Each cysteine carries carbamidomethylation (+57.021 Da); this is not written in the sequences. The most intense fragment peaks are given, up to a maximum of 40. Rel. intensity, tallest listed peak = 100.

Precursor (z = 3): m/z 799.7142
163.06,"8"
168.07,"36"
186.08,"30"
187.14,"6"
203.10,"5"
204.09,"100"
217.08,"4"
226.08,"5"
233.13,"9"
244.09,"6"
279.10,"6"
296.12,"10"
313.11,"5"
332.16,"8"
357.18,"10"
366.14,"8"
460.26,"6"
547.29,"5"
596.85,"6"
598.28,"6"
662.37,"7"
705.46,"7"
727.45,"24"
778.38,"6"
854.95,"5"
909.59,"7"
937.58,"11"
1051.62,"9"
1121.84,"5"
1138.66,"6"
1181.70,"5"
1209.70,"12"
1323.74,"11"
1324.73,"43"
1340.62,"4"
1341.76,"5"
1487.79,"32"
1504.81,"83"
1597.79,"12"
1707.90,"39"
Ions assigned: y2 +NY (296.12); y7 (778.38); b6 (727.45); b8 +PI (937.58); b9 +N (1051.62); b10 +S (1138.66); b11 +A (1209.70); b12 +N (1323.74); b12++ (662.37); y2-NH3 (279.10); a2 (187.14); a8 (909.59); a11 (1181.70); oxonium HexNAc-2H2O (168.07); oxonium HexNAc-H2O (186.08); oxonium HexNAc (204.09); oxonium HexHexNAc (366.14); Y0 (1504.81); Y1 (1707.90)
Likeliest peptide: TIKRVEPINSAN(HexNAc2Hex3)Y
Chance of being right: 0.90
Elemental formula: C100H165N21O46; Calculated monoisotopic mass: 2396.1218 Da; Error: -0.4 ppm; Share of listed intensity explained: 68%; Cleavages seen: 6 of 12; From protein: Ig-like domain-containing protein (wrk-1, Q5WRR1); Position in protein: 82-94; Observed mass: 2396.121 Da; Stretches of unproven order: T1-E6, P7-I8

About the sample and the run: Species: Caenorhabditis elegans. Recorded for this sample: strain: syp-4::ha(ie29); gfp::cosa-1(meIs8); genotype: HA-tagged SYP-4, GFP-tagged COSA-1; material: meiotic nuclei from germline; time: young adult (48 hours after L1); medium: peptone-enriched nematode growth medium with E. coli OP50; treatment: bait: anti-HA antibody (SYP-4::HA); extract: anti-HA immunoprecipitation, in-gel digestion. Proteins were digested with chymotrypsin.